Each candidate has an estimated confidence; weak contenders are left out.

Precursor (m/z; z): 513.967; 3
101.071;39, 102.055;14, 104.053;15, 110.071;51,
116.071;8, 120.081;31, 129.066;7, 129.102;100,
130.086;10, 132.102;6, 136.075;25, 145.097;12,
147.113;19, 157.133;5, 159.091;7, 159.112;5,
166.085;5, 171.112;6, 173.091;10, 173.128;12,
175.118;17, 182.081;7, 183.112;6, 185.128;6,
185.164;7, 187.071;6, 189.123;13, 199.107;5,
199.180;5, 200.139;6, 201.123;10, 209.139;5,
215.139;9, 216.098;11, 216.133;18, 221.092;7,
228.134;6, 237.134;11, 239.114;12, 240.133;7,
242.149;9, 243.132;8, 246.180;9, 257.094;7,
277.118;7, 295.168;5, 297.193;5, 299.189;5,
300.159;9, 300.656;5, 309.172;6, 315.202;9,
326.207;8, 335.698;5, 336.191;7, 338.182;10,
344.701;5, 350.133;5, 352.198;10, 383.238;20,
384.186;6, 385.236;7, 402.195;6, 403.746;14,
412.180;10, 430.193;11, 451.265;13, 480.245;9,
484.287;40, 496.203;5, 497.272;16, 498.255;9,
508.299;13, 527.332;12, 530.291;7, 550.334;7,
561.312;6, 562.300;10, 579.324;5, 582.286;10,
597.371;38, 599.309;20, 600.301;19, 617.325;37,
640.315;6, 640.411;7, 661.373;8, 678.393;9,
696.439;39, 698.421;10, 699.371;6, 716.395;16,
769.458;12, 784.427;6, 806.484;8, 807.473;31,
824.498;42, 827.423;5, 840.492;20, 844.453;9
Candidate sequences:
#1 SKVTNSVQVITHVK: 99%
Modified residues: none | Explained intensity: 60% | Measured neutral mass: 1538.879 Da | Residues whose order the peaks leave open: S1-K2, T4-N5
Peak labels: 101.071 -> imm Q; 110.071 -> imm H; 129.102 -> y1-H2O; 130.086 -> y1-NH3; 147.113 -> y1; 173.128 -> int VT-CO; 183.112 -> int VT-H2O; 199.107 -> b2-NH3; 200.139 -> int VQ-CO; 201.123 -> int VT; 209.139 -> int HV-CO; 215.139 -> int IT; 216.098 -> int TN; 216.133 -> b2; 228.134 -> int VQ; 237.134 -> int HV; 239.114 -> int TH; 246.180 -> y2; 297.193 -> b3-H2O; 299.189 -> y5 2+; 300.159 -> b6-H2O 2+; 300.656 -> b6-NH3 2+; 315.202 -> b3; 338.182 -> int THV; 352.198 -> int ITH; 383.238 -> y3; 402.195 -> int VTNS; 403.746 -> y7-H2O 2+; 451.265 -> int VITH; 484.287 -> y4; 530.291 -> b5; 579.324 -> b11 2+; 597.371 -> y5; 599.309 -> b6-H2O; 600.301 -> b6-NH3; 617.325 -> b6; 696.439 -> y6; 699.371 -> b7-NH3; 716.395 -> b7; 806.484 -> y7-H2O; 807.473 -> y7-NH3; 824.498 -> y7; 827.423 -> b8-NH3; 844.453 -> b8

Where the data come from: The material is from Homo sapiens. Conditions of this sample: material: ejaculated spermatozoa. Proteolysis: trypsin. Fragmentation by HCD.